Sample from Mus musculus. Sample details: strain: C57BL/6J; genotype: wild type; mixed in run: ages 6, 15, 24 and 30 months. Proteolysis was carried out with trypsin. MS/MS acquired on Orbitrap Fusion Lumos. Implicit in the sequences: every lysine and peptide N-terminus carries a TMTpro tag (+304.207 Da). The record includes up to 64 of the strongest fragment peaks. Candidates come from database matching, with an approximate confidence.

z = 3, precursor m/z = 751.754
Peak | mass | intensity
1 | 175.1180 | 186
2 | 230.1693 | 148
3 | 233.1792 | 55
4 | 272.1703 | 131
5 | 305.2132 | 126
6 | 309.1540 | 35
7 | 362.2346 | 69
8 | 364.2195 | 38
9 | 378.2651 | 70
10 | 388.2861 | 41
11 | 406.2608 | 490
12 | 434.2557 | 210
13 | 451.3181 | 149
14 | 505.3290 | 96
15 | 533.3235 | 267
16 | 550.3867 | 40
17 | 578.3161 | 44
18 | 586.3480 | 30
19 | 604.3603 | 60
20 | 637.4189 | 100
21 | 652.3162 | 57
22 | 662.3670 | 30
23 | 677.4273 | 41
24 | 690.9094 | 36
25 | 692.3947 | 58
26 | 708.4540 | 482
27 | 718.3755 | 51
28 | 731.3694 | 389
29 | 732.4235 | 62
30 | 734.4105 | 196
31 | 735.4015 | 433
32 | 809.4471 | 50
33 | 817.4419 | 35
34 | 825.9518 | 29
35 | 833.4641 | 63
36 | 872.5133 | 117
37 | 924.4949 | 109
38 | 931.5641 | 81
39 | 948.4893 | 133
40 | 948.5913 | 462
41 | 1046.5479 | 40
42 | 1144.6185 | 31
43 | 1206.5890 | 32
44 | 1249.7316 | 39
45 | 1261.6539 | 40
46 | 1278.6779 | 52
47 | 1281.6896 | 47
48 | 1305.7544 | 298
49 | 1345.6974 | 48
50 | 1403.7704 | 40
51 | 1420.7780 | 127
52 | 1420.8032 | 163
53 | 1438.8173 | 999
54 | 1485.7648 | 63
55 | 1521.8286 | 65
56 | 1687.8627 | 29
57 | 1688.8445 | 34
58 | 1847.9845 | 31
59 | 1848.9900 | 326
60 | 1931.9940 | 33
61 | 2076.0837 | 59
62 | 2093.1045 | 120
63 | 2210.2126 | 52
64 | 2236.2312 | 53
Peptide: TPTQTN[Deamidated]GSNVPFKPR
Chance of being right: 0.99
Next best: n/a
Formula: C87[13C]14H163N23[15N]4O30
Monoisotopic mass: 2252.2410 Da
Cleavages seen: 9 of 14
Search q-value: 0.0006
Protein: General transcription factor II-I (Gtf2i, Q9ESZ8)
Position in protein: 703-717
Measured neutral mass: 2252.240 Da
Order taken from the database: P2-T3, G7-N9, P11-K13
Fragment assignments: 175.12 = y1 | 272.17 = y2 | 305.21 = cleaved tag | 378.27 = a1 | 406.26 = b1 | 586.35 = b3-18 | 604.36 = b3 | 677.43 = internal PFK | 732.42 = b4 | 833.46 = b5 | 924.49 = y14^2+ | 931.56 = y5-17 | 948.49 = b6 | 948.59 = y5 | 1206.59 = b9 | 1305.75 = y9 | 1420.78 = y10 | 1521.83 = y11 | 1847.98 = y14